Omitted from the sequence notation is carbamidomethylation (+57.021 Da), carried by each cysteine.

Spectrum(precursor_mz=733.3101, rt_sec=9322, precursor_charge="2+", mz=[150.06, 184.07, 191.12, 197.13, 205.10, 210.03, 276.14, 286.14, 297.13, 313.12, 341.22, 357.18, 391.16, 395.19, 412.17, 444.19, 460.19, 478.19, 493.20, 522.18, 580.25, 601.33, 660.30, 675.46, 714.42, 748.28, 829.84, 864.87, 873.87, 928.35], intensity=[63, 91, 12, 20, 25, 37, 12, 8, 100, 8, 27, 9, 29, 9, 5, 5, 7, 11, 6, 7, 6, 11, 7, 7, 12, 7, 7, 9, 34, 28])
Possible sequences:
1) FGADSFGMDLGAFM (prob. 99%)
Mods: none; Theoretical neutral mass: 1464.6054 Da; Mass error: +0.2 ppm; Share of listed intensity explained: 47%; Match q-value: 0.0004; Observed mass: 1464.606 Da; Specificity: one end was not made by the enzyme; Residues the ladder does not order: F1-G2, F6-D9, L10-A12
Peak assignments: y1 150.06, y2 297.13, b2 205.10, b3 276.14, b4 391.16, b5 478.19, b9 928.35, b5-H2O 460.19, internal-DLG 286.14, internal-DLGA 357.18

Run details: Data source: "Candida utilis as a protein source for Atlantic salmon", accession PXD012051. Taxon: Salmo salar. The digesting enzyme was trypsin. Spectrometer: Q Exactive.